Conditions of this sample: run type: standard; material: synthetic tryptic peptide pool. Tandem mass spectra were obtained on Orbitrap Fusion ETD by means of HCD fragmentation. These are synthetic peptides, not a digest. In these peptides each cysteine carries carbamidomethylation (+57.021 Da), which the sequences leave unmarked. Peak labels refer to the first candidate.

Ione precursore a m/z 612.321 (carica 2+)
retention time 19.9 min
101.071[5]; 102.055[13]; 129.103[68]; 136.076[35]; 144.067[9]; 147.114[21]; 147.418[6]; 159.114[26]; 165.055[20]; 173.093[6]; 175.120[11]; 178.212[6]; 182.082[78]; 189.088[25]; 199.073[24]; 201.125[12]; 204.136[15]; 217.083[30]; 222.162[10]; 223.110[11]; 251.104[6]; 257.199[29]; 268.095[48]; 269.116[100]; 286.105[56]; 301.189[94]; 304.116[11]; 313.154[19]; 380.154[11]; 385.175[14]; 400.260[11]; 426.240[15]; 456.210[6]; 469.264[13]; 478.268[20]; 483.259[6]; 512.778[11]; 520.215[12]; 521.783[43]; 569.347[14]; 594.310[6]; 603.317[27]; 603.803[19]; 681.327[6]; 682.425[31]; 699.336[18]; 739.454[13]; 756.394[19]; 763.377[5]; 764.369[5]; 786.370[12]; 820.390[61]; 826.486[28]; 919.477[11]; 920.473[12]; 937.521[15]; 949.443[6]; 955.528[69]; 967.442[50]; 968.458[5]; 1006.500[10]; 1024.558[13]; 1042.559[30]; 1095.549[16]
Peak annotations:
102.055  imm E
136.076  imm Y
182.082  y1
189.088  internal SE-CO
199.073  internal SE-H2O
217.083  internal SE
251.104  y2-H2O
257.199  b2
269.116  y2
286.105  internal SES-H2O
304.116  internal SES
313.154  internal PSGA
380.154  y3-H2O
426.240  internal PSGAL
469.264  b10-H2O++
478.268  b10++
483.259  internal PSGALG
512.778  b11-H2O++
521.783  b11++
569.347  b6
603.317  parent-H2O++
603.803  parent-NH3++
682.425  b7
739.454  b8
826.486  b9
937.521  b10-H2O
949.443  y10-H2O
955.528  b10
967.442  y10
968.458  y10 13C
1024.558  b11-H2O
1042.559  b11
1095.549  y11
Ranking: {"KKPSGALGSESY": "99%"}
Modified residues: none | Theoretical neutral mass: 1222.6194 Da | Matched intensity: 61% | Bond coverage: 8 of 11 | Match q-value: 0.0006 | Neutral mass: 1222.627 Da | Peptide ends: one end was not made by the enzyme | Order not fixed by the main ion series: P3-A6